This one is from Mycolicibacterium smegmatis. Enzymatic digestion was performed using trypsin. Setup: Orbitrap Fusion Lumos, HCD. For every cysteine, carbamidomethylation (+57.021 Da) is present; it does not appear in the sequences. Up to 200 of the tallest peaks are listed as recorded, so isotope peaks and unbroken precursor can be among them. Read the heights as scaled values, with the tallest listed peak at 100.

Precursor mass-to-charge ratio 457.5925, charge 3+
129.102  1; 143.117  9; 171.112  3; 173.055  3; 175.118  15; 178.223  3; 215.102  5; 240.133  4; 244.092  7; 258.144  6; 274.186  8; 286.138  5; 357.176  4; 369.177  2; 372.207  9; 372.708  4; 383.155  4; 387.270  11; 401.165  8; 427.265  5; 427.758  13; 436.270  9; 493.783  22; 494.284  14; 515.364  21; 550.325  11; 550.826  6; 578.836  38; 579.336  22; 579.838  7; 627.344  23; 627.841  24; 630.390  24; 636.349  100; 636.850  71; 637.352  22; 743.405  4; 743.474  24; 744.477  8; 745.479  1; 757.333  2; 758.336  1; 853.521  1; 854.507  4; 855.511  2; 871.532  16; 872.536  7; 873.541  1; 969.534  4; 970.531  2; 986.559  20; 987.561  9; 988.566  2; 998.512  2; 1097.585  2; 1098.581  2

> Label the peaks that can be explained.
* 175.12 = y1
* 274.19 = y2
* 387.27 = y3
* 515.36 = y4
* 630.39 = y5
* 743.47 = y6
* 871.53 = y7
* 436.27 = y7^2
* 986.56 = y8
* 493.78 = y8^2
* 550.33 = y9^2
* 578.84 = y10^2
* 636.35 = y11^2
* 215.10 = b2
* 1097.59 = b10
* 853.52 = y7-18
* 854.51 = y7-17
* 427.27 = y7-18^2
* 427.76 = y7-17^2
* 969.53 = y8-17
* 627.34 = y11-18^2
* 627.84 = y11-17^2
* 143.12 = int(GL-28)
* 171.11 = int(GL)
* 173.06 = int(N(deam)G)
* 244.09 = int(DQ)
* 286.14 = int(N(deam)GL)
* 357.18 = int(LDQ)
* 401.17 = int(N(deam)GLD)
* 494.28 = y8^2 M+1
* 550.83 = y9^2 M+1
* 579.34 = y10^2 M+1
* 579.84 = y10^2 M+2
* 636.85 = y11^2 M+1
* 637.35 = y11^2 M+2
* 744.48 = y6 M+1
* 745.48 = y6 M+2
* 855.51 = y7-17 M+1
* 872.54 = y7 M+1
* 873.54 = y7 M+2
* 970.53 = y8-17 M+1
* 987.56 = y8 M+1
* 988.57 = y8 M+2
* 1098.58 = b10 M+1

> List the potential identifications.
VN(deam)GLDQLDKLVR (0.99)

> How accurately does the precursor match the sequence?
Computed m/z 457.5928, giving -0.6 ppm error.

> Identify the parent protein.
UvrABC system protein A (uvrA, A0QYW4), residues 686 to 697.

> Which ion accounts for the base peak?
Assignment for m/z 636.349: y11^2, i.e. the last 11 residues (NGLDQLDKLVR), charge 2+.

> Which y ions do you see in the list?
y1, y2, y3, y4, y5, y6, y7, y8, y9, y10 and y11.